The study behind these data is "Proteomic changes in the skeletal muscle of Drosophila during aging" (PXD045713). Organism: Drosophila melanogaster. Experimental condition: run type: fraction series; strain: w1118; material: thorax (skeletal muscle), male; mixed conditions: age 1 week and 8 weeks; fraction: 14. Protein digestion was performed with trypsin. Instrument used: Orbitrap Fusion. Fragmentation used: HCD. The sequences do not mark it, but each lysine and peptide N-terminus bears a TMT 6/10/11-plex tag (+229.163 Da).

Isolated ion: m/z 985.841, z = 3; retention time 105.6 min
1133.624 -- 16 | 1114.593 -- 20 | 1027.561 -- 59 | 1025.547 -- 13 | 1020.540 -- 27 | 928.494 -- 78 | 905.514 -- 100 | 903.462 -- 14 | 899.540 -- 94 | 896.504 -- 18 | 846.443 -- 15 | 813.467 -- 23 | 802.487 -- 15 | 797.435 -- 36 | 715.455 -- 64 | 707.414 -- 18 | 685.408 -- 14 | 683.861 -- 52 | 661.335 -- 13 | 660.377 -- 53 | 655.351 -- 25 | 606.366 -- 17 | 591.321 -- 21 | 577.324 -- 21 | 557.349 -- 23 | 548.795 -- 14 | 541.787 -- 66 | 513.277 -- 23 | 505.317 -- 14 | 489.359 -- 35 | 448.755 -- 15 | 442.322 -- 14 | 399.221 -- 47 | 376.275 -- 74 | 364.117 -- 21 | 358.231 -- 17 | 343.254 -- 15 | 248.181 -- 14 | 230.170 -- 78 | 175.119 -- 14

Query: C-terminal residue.
That is lysine (K).

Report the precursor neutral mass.
2954.501 Da = 3 × (m/z − 1.00728).

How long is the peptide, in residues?
23 residues.

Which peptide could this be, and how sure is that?
IVDQGADVSM[Oxidation]EAIYDGFPSPEIK (high)

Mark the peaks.
y6 899.540, whole tag 230.170, b7 928.494, y1 376.275, y4 715.455, b8 1027.561, y2 489.359, b3 557.349, b6 813.467, internal-SM[Oxidation]E 364.117, b9 1114.593, y4^2+ 358.231, b1 343.254, y5 802.487, b2 442.322, b4 685.408

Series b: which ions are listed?
b1, b2, b3, b4, b6, b7, b8 and b9.

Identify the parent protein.
Zormin, isoform J (zormin, M9PBJ1), residues 2152 to 2174 (not unique: other genes encoding it, 2).